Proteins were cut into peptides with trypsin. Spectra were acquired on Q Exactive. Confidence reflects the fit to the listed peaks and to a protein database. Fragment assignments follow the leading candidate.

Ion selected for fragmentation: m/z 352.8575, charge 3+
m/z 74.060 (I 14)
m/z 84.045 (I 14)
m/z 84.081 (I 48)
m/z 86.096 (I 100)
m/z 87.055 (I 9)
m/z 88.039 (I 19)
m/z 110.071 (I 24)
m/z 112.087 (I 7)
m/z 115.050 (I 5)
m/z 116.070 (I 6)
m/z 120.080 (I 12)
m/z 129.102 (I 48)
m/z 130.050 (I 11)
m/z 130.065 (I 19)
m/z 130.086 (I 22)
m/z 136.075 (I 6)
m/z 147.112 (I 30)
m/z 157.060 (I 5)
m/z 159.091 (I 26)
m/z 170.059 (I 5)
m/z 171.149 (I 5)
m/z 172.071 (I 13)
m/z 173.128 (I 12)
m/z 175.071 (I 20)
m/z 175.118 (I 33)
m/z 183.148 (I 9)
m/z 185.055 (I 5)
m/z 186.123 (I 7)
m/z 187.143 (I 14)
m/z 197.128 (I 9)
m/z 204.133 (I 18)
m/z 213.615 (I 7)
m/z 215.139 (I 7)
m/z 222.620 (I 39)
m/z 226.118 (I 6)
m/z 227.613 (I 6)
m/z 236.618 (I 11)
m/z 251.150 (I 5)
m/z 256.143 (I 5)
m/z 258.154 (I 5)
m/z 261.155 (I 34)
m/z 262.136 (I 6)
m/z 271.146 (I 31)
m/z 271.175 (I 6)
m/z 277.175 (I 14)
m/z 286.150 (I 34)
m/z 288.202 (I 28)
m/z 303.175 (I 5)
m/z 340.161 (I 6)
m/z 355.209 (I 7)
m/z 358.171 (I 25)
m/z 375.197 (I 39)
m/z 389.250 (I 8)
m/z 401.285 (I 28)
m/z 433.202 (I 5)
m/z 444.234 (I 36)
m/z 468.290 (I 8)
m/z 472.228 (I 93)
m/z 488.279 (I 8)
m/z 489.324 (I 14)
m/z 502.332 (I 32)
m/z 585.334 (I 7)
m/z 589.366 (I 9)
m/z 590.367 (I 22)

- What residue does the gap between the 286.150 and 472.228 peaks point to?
  The spacing comes out at 186.078. That corresponds to tryptophan (W), residue mass 186.079.

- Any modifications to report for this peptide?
  No, none.

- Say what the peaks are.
  147.112 y1 +K, 74.060 y1²⁺, 204.133 y2 +G, 261.155 y3 +G, 375.197 y4 +N, 488.279 y5 +I, 585.334 y6 +P, 286.150 b2 +RE, 472.228 b3 +W, 236.618 b3²⁺, 129.102 y1-H2O, 130.086 y1-NH3, 186.123 y2-H2O, 358.171 y4-NH3, 227.613 b3-H2O²⁺, 258.154 a2, 444.234 a3, 115.050 int. GG, 172.071 int. NG, 84.045 immonium E-H2O, 84.081 immonium K-NH3, 86.096 immonium L/I, 87.055 immonium N, 112.087 immonium R-NH3, 159.091 immonium W

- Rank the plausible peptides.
  REWPINGGK, firm